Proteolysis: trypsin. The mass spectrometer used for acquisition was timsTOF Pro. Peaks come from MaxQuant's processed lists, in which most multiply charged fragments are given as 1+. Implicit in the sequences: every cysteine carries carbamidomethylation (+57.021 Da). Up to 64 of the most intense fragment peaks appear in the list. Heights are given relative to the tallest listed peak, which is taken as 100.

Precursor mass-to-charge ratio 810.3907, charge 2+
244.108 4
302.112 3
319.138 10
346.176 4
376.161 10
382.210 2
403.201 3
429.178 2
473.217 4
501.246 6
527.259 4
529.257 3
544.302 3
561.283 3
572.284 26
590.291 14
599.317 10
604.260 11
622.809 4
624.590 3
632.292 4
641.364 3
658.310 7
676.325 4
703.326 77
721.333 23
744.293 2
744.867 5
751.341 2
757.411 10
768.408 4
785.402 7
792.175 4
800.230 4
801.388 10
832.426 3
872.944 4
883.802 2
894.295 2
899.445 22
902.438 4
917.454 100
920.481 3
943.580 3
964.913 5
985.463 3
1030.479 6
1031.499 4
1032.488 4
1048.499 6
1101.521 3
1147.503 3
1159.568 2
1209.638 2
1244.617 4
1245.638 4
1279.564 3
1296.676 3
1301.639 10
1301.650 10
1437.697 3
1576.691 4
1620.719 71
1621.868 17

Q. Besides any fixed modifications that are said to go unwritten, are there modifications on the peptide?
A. Yes, this peptide has hydroxyisobutyrylation on K11.

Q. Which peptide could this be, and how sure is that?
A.
- VVAACAMPVMK(+86.04)GWN | probable, 90%

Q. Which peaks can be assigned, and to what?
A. 244.108 -> int(GW), 302.112 -> y2-NH3, 319.138 -> y2, 346.176 -> int(MK(+86.04)), 376.161 -> y3, 403.201 -> int(MK(+86.04)G), 501.246 -> b5, 572.284 -> b6, 590.291 -> y4, 599.317 -> int(PVMK(+86.04)G), 622.809 -> b11²⁺, 703.326 -> b7, 721.333 -> y5, 785.402 -> int(PVMK(+86.04)GW), 801.388 -> precursor-H2O²⁺, 899.445 -> b9, 917.454 -> y7, 1030.479 -> b10, 1048.499 -> y8, 1244.617 -> b11, 1279.564 -> y10, 1301.639 -> b12

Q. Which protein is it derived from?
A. NADH-ubiquinone oxidoreductase 75 kDa subunit, mitochondrial (Ndufs1, Q91VD9), residues 88 to 101.

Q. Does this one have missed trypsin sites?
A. Missed cleavages: none.